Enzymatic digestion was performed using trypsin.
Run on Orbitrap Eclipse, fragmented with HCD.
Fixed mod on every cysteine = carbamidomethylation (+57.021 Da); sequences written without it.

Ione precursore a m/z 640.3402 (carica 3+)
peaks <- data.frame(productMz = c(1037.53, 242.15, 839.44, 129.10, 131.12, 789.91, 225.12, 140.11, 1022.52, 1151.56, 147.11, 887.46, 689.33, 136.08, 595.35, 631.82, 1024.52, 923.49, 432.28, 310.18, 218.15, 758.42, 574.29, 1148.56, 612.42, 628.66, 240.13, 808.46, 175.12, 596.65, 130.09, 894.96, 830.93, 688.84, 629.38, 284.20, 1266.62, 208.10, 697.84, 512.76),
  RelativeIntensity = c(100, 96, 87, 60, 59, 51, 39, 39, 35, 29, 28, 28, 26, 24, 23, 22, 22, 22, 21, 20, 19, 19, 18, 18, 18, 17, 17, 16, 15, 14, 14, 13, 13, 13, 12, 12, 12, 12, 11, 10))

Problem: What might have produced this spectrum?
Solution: LQVK[Propionyl]QNQHEELQNVR [90%]

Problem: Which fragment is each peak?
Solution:
  175.12 y1
  225.12 b2-NH3
  242.15 b2
  284.20 int VK[Propionyl]
  512.76 y8^2
  629.38 y5
  688.84 y11-H2O^2
  689.33 y11-NH3^2
  697.84 y11^2
  758.42 y6
  789.91 y12^2
  830.93 y13-NH3^2
  839.44 y13^2
  887.46 y7
  894.96 y14-NH3^2
  1024.52 y8
  1266.62 y10